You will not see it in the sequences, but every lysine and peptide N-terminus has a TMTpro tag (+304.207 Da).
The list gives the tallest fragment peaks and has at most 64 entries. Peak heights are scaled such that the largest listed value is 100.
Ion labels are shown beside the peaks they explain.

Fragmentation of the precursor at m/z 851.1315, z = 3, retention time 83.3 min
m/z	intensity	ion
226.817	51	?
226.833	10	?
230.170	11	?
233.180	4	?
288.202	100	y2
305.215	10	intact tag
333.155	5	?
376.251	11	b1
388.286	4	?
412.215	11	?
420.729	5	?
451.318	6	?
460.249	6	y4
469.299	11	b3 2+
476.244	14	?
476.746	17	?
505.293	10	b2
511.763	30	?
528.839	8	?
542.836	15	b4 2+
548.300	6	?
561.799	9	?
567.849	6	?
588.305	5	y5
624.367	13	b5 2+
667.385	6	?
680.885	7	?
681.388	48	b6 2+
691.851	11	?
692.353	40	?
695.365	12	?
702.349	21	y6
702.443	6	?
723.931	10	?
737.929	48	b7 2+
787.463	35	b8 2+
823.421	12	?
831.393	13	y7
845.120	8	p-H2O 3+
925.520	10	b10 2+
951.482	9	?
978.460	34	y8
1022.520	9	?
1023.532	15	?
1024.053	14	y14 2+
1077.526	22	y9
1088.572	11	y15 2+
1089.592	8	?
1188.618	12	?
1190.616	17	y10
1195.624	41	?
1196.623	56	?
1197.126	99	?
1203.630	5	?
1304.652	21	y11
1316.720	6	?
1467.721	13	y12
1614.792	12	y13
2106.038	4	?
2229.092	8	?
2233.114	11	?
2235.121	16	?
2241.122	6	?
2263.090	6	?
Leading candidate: AEKFYNLVFENQGDLR
Conf.: 99%
PTMs: only the fixed ones
Molecular formula: C104[13C]14H181N25[15N]4O33
Explained intensity: 45%
Cleavages seen: 13 of 15
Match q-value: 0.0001
Protein: Disulfide interchange protein (Bd0789, Q6MPQ8)
Taxon: Bdellovibrio bacteriovorus

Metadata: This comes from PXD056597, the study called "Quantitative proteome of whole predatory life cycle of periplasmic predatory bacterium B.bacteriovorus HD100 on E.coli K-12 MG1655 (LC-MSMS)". The material is from Bdellovibrio bacteriovorus HD100. The sample: strain: HD100 and K-12 MG1655; material: cell pellet; genotype: wild type; medium: Ca/HEPES buffer. Digestion was done with trypsin. Mass spectrometer used: Orbitrap Fusion Lumos.